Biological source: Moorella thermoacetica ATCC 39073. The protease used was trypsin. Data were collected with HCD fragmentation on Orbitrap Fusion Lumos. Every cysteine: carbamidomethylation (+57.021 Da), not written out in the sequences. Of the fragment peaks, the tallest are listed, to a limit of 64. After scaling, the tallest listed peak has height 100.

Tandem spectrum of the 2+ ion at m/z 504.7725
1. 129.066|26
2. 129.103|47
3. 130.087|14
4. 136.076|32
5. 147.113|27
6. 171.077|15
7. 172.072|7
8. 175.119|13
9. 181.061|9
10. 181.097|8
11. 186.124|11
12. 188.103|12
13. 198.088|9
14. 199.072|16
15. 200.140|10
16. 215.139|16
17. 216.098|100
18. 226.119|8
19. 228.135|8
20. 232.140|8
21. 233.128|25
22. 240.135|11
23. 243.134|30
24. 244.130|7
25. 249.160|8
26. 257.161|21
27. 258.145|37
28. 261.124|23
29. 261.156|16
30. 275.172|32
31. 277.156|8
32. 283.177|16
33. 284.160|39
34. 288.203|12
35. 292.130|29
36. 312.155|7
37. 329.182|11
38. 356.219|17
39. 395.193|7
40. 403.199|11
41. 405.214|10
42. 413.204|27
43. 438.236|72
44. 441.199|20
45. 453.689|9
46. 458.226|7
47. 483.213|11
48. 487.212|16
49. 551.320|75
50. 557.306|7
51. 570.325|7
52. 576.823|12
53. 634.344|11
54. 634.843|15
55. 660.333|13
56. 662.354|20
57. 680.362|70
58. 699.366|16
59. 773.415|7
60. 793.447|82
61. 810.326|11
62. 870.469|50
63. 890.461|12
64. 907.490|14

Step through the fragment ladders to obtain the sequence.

Converting the precursor at m/z 504.7725 (2+) to neutral mass gives 1007.530 Da.

y ions, from the C-terminus, starting at water plus a proton (19.018):
y1 147.113: +128.095 = K
y2 275.172: +128.059 = Q
y3 438.236: +163.064 = Y
y4 551.320: +113.084 = L/I
y5 680.362: +129.042 = E
y6 793.447: +113.085 = L/I
y7 907.490: +114.043 = N
From: last y ion; to: whole peptide (MH+); difference: 101.05 = T

Take a proton (1.007) as the start and read the b series from the N-terminus:
b2 216.098: +215.091 = a gap that could be N + T, or Q + S
b3 329.182: +113.084 = L/I
b4 458.226: +129.044 = E

Peptide matched to the spectrum: TNLEIYQK, computed mass 1007.529 Da. Caveat: nothing in these steps tells L from I.

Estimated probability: 0.99
Annotation:
m/z 129.103: y1-H2O
m/z 130.087: y1-NH3
m/z 136.076: imm(Y)
m/z 147.113: y1
m/z 188.103: a2
m/z 198.088: b2-H2O
m/z 199.072: b2-NH3
m/z 200.140: NL-CO internal
m/z 215.139: LE-CO internal
m/z 216.098: b2
m/z 228.135: NL internal
m/z 243.134: LE internal
m/z 249.160: IY-CO internal
m/z 257.161: y2-H2O
m/z 258.145: y2-NH3
m/z 275.172: y2
m/z 277.156: IY internal
m/z 292.130: YQ internal
m/z 312.155: b3-NH3
m/z 329.182: b3
m/z 356.219: LEI internal
m/z 405.214: IYQ internal
m/z 438.236: y3
m/z 441.199: b4-NH3
m/z 458.226: b4
m/z 551.320: y4
m/z 662.354: y5-H2O
m/z 680.362: y5
m/z 793.447: y6
m/z 890.461: y7-NH3
m/z 907.490: y7